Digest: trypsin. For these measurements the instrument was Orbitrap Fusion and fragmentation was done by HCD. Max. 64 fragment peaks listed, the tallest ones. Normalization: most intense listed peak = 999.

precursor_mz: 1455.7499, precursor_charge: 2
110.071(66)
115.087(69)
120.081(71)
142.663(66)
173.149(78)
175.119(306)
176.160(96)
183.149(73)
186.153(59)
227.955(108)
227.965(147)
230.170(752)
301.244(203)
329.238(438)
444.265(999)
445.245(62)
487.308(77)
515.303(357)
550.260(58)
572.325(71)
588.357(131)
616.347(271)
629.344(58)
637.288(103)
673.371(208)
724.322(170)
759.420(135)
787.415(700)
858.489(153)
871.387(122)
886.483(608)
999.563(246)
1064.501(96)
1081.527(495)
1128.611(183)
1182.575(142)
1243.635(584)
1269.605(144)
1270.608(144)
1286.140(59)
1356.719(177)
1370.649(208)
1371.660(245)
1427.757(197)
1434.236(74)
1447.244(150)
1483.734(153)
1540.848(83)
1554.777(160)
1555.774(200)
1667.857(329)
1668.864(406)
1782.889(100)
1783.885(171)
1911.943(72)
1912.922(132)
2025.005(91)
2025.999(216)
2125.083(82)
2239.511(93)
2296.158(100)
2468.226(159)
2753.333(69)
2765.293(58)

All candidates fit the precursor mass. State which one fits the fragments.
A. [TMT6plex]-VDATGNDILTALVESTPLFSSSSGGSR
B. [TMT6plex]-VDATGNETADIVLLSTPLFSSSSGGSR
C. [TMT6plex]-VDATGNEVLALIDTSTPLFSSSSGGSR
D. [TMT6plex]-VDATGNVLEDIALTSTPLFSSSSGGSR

It is D, [TMT6plex]-VDATGNVLEDIALTSTPLFSSSSGGSR. Matching b and y ions: 16 for A, 14 for B, 18 for C and 28 for D.

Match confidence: near certain, 99%
Fragment annotation:
m/z 120.081: imm. F
m/z 175.119: y1
m/z 230.170: tag ion
m/z 301.244: a1
m/z 329.238: b1
m/z 444.265: b2
m/z 445.245: PLFS internal
m/z 487.308: a3
m/z 515.303: b3
m/z 550.260: y6
m/z 588.357: a4
m/z 616.347: b4
m/z 637.288: y7
m/z 673.371: b5
m/z 724.322: y8
m/z 759.420: a6
m/z 787.415: b6
m/z 858.489: a7
m/z 871.387: y9
m/z 886.483: b7
m/z 999.563: b8
m/z 1064.501: y11-NH3
m/z 1081.527: y11
m/z 1128.611: b9
m/z 1182.575: y12
m/z 1243.635: b10
m/z 1269.605: y13
m/z 1270.608: y13+i
m/z 1356.719: b11
m/z 1370.649: y14
m/z 1371.660: y14+i
m/z 1427.757: b12
m/z 1447.244: precursor-NH3(2+)
m/z 1483.734: y15
m/z 1540.848: b13
m/z 1554.777: y16
m/z 1555.774: y16+i
m/z 1667.857: y17
m/z 1668.864: y17+i
m/z 1782.889: y18
m/z 1783.885: y18+i
m/z 1911.943: y19
m/z 2025.005: y20
m/z 2025.999: y20+i